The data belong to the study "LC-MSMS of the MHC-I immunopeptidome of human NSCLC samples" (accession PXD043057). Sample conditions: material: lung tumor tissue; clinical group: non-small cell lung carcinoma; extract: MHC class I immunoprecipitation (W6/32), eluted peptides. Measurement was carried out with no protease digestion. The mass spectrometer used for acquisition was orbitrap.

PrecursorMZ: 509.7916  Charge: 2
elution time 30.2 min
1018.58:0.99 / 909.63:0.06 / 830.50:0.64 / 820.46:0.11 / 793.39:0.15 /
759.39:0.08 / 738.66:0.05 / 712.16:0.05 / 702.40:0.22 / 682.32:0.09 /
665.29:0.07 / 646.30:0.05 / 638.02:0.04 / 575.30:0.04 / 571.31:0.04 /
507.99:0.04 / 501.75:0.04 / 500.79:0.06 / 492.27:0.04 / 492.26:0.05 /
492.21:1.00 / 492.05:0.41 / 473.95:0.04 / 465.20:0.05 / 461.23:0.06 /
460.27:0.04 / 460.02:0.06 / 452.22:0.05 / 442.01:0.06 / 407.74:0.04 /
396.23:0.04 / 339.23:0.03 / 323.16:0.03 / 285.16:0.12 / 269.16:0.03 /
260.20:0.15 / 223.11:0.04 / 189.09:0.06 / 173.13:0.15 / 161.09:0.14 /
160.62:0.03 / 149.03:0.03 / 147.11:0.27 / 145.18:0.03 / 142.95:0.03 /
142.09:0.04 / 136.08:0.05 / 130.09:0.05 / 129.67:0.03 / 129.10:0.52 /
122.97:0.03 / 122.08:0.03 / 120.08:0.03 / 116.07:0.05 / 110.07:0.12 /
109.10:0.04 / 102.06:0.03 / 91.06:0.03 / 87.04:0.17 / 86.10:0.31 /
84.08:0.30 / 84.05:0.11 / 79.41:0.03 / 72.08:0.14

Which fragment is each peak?
84.05 imm E-H2O
84.08 imm K-NH3
86.10 imm L/I
102.06 imm E
129.10 y1-H2O
130.09 y1-NH3
147.11 y1
161.09 a2
189.09 b2
260.20 y2
500.79 p-H2O++
646.30 b6
702.40 y6
759.39 b7
830.50 y7
1018.58 p

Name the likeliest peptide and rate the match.
1) STKEEAILK	95%

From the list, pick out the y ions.
y1, y2, y6 and y7.

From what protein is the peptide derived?
Palmdelphin (PALMD, Q9NP74), residues 100 to 108.

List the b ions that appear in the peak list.
b2, b6 and b7.

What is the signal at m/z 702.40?
Identity of m/z 702.40: y6 - the last 6 residues (EEAILK), charge 1+.